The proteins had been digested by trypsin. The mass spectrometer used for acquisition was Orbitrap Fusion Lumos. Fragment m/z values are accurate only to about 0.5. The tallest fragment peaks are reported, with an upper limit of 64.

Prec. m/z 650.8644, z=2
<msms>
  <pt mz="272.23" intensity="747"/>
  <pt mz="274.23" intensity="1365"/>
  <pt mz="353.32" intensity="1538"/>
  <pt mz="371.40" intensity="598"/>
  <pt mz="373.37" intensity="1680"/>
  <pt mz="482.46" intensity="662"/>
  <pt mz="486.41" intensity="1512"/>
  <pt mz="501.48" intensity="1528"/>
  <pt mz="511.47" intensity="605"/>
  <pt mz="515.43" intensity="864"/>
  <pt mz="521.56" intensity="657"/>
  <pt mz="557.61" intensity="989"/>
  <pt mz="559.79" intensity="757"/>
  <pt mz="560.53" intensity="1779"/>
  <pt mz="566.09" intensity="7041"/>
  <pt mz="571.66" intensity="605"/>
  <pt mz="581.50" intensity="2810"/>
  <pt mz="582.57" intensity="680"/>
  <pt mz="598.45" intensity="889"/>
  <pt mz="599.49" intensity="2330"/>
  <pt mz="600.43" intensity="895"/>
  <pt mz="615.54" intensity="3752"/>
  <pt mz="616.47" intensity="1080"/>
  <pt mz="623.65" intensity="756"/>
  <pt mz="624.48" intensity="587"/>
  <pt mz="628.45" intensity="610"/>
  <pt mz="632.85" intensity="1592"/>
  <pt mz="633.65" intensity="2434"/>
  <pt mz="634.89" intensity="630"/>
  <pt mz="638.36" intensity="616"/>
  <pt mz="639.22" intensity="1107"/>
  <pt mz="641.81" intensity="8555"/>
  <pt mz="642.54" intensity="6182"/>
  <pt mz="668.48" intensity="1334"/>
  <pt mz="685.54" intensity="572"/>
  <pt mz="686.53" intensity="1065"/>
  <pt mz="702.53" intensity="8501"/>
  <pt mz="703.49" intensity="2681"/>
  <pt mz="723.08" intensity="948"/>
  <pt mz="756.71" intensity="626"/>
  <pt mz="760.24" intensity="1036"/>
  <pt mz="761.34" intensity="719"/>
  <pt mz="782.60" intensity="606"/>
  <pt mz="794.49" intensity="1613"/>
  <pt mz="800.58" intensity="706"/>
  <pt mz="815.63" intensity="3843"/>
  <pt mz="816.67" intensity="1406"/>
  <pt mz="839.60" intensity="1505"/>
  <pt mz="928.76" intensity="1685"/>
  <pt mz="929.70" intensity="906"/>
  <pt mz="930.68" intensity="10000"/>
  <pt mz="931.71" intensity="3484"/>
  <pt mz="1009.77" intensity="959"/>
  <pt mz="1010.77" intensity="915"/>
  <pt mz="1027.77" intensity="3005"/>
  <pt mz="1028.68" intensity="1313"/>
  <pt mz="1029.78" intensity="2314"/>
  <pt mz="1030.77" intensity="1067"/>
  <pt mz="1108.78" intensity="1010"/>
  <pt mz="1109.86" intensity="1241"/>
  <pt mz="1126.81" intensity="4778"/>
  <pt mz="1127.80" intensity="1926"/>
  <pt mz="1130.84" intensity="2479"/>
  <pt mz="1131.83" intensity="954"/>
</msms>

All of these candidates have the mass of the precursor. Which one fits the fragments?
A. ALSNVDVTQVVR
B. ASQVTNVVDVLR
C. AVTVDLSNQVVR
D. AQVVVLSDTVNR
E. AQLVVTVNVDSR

Answer: C, AVTVDLSNQVVR. b and y ions with a match: 13 for A, 3 for B, 20 for C, 3 for D and 3 for E.

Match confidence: 0.99
Peaks accounted for:
- 274.23: y2
- 373.37: y3
- 501.48: y4
- 615.54: y5
- 702.53: y6
- 815.63: y7
- 930.68: y8
- 1029.78: y9
- 515.43: y9 2+
- 1130.84: y10
- 566.09: y10 2+
- 272.23: b3
- 371.40: b4
- 486.41: b5
- 599.49: b6
- 686.53: b7
- 800.58: b8
- 928.76: b9
- 1027.77: b10
- 1126.81: b11
- 598.45: y5-NH3
- 685.54: y6-NH3
- 353.32: b4-H2O
- 581.50: b6-H2O
- 668.48: b7-H2O
- 782.60: b8-H2O
- 1009.77: b10-H2O
- 1108.78: b11-H2O
- 641.81: precursor-H2O 2+
- 582.57: b6-H2O isotope
- 600.43: b6 isotope
- 616.47: y5 isotope
- 703.49: y6 isotope
- 816.67: y7 isotope
- 929.70: b9 isotope
- 931.71: y8 isotope
- 1028.68: b10 isotope
- 1030.77: y9 isotope
- 1127.80: b11 isotope
- 1131.83: y10 isotope